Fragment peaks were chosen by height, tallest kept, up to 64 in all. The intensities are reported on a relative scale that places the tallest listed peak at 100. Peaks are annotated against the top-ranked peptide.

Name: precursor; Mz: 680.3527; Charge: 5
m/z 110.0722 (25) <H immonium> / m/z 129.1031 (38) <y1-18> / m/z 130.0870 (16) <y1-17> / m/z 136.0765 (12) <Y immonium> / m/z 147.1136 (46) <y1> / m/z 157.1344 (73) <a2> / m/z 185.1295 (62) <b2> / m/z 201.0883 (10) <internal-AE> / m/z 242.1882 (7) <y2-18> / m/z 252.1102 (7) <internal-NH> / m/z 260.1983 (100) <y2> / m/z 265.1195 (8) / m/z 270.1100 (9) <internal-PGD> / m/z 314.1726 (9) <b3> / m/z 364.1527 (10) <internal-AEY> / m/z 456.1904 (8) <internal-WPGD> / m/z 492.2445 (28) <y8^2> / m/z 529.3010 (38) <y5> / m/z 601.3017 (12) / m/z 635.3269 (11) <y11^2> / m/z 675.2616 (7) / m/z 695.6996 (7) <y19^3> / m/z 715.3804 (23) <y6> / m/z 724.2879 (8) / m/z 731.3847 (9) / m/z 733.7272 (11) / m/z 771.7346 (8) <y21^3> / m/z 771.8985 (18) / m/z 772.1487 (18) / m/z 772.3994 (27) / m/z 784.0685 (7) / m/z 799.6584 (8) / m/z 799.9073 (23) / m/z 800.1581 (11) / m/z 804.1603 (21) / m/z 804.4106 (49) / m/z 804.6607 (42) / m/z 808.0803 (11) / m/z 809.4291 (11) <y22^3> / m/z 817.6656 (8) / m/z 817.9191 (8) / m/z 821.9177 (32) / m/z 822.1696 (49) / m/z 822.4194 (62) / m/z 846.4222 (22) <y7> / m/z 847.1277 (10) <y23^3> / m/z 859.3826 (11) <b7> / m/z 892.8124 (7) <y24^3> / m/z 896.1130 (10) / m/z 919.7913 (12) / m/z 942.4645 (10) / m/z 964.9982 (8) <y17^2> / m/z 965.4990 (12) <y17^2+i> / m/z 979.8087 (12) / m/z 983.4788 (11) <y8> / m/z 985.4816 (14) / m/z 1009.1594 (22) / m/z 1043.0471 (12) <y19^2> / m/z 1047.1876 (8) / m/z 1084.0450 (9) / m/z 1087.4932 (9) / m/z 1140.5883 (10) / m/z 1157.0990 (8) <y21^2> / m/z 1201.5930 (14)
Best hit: IAEYMNHLIDIGVAGFRLDASKHMWPGDIK
Assignment confidence: toss-up, 50%
Alternative assignments: IAEYMNHLIDIGVAGFRIDASKHMWPGDIK [toss-up, 50%]
The sequence fits with Ile and with Leu.

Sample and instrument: Taxon: Homo sapiens. The sample: material: saliva; clinical group: healthy. The digest was prepared with trypsin. Fragmentation was done with HCD.